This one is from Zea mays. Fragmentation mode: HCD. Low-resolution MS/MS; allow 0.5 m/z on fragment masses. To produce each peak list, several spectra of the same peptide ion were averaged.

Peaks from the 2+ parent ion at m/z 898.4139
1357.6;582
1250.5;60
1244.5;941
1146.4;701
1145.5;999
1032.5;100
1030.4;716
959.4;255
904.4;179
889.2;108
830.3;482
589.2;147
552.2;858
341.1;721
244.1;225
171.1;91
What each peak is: 552.2 = b5, 830.3 = y8, 889.2 = parent-H2O^2+, 959.4 = y9, 1030.4 = y10, 1145.5 = y11, 1146.4 = y11 13C, 1244.5 = y12, 1250.5 = b12, 1357.6 = y13
Proposed peptides:
* DDAHLVDAEGQVNEAGR, probability 90%
PTMs: none
Explained intensity: 80%
Stretches of unproven order: D1-H4, G10-V12, N13-R17